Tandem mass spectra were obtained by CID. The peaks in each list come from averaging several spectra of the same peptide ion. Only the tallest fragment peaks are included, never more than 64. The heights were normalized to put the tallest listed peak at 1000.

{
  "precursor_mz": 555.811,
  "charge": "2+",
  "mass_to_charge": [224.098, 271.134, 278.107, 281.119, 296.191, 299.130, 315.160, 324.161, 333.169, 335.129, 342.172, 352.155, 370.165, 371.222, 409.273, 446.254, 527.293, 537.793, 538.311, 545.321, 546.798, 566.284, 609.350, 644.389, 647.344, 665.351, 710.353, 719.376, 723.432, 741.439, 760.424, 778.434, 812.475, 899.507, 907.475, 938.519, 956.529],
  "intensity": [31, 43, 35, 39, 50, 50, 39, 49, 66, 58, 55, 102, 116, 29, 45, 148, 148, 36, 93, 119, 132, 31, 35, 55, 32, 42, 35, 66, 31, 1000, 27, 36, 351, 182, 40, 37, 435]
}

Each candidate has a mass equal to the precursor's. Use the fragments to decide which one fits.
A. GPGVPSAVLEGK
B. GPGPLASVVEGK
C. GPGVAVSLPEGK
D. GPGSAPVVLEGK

The answer is GPGSAPVVLEGK, option D. Matches among the b and y ions: 10 for A, 6 for B, 6 for C and 16 for D.

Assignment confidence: 99%
Peak identities: y3+ 333.169, y4+ 446.254, y5+ 545.321, y6+ 644.389, y7+ 741.439, y7++ 371.222, y8+ 812.475, y9+ 899.507, y10+ 956.529, y11++ 527.293, b4+ 299.130, b5+ 370.165, b7+ 566.284, b8+ 665.351, b9+ 778.434, b10+ 907.475, y3-H2O+ 315.160, y7-H2O+ 723.432, y10-H2O+ 938.519, b4-H2O+ 281.119, b5-H2O+ 352.155, b8-H2O+ 647.344, b9-H2O+ 760.424, a4+ 271.134, a5+ 342.172, precursor-H2O++ 546.798, PVV internal 296.191, PVVL internal 409.273, PVVLE internal 538.311